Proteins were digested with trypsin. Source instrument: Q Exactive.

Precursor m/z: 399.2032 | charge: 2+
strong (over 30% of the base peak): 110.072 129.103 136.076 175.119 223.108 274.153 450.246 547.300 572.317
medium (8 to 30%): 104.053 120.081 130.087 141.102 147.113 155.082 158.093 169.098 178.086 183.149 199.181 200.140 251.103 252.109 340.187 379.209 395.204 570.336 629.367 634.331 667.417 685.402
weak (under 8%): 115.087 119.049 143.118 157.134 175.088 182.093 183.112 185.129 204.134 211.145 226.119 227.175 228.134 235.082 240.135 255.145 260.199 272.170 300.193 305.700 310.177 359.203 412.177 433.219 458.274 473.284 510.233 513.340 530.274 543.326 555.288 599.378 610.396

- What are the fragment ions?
  175.119 (y1), 379.209 (y3), 450.246 (y4), 547.300 (y5), 274.153 (y5 2+), 634.331 (y6), 251.103 (b2), 158.093 (y1-NH3), 433.219 (y4-NH3), 530.274 (y5-NH3), 223.108 (a2), 141.102 (internal PA-CO), 169.098 (internal PA), 226.119 (internal PAG), 120.081 (Imm-F), 136.076 (Imm-Y)

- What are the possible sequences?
  * YSPAGFR, 0.99